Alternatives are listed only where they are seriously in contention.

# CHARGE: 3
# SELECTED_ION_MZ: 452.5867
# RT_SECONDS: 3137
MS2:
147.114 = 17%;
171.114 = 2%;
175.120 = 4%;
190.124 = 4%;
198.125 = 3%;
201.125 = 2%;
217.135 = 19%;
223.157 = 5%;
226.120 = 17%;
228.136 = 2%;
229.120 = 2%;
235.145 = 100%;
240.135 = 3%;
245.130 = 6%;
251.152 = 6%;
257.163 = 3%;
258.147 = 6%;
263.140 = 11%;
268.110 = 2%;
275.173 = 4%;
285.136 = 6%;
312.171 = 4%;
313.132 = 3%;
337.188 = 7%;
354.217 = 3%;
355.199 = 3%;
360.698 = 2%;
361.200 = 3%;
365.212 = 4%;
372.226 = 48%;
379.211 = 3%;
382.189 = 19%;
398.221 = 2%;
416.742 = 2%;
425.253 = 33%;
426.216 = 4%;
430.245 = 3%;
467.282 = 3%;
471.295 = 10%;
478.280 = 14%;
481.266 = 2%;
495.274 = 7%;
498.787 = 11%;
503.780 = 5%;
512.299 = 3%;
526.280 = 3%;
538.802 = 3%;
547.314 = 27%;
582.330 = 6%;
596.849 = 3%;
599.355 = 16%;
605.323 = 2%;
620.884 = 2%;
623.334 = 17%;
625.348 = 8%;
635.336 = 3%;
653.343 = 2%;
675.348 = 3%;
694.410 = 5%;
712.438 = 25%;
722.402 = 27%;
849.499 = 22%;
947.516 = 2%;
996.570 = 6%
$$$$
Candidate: YVPFHIQVPQK
Confidence: near certain
Next best: none
Theoretical neutral mass: 1354.7398 Da
Precursor error: -1.1 ppm
Matched intensity: 83%
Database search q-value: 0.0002
Stretches of unproven order: none
Fragment assignments: 147.114 (y1) | 275.173 (y2) | 372.226 (y3) | 471.295 (y4) | 599.355 (y5) | 712.438 (y6) | 849.499 (y7) | 425.253 (y7^2) | 996.570 (y8) | 498.787 (y8^2) | 547.314 (y9^2) | 365.212 (y9^3) | 596.849 (y10^2) | 263.140 (b2) | 379.211 (b6^2) | 605.323 (b10^2) | 257.163 (y2-H2O) | 258.147 (y2-NH3) | 354.217 (y3-H2O) | 355.199 (y3-NH3) | 582.330 (y5-NH3) | 416.742 (y7-NH3^2) | 538.802 (y9-NH3^2) | 245.130 (b2-H2O) | 235.145 (a2) | 198.125 (internal PQ-CO) | 223.157 (internal HI-CO) | 226.120 (internal PQ) | 228.136 (internal QV) | 251.152 (internal HI) | 285.136 (internal FH) | 382.189 (internal PFH) | 398.221 (internal FHI) | 478.280 (internal HIQV) | 495.274 (internal PFHI) | 526.280 (internal FHIQ) | 623.334 (internal PFHIQ) | 722.402 (internal PFHIQV)

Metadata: The proteins had been digested by trypsin. Spectra from Orbitrap Fusion, fragmentation method HCD.